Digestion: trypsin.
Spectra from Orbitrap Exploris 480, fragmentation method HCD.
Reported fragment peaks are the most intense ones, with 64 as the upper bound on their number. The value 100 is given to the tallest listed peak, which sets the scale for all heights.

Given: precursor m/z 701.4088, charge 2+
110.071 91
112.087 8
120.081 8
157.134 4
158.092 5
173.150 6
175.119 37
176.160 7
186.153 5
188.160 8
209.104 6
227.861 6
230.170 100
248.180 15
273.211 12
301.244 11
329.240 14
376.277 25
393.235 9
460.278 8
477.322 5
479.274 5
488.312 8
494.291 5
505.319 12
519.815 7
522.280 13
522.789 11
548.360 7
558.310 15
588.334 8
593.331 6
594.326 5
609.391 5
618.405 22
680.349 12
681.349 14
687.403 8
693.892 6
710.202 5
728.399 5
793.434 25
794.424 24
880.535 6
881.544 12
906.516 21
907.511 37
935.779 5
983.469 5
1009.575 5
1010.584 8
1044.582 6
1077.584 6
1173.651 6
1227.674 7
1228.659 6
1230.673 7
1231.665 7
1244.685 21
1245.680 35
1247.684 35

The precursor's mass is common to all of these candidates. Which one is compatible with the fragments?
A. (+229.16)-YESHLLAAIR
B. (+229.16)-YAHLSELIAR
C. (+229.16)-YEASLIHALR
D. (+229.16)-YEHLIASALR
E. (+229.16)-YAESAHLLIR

(+229.16)-YEASLIHALR, labeled C.

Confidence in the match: confident
Identified fragments: immonium H = 110.071, immonium R-NH3 = 112.087, y1-NH3 = 158.092, y1 = 175.119, tag ion = 230.170, b1 = 393.235, y4-NH3 = 479.274, b2 = 522.280, y5 = 609.391, b4 = 680.349, b5 = 793.434, y8 = 880.535, b6 = 906.516, y9 = 1009.575, b9 = 1227.674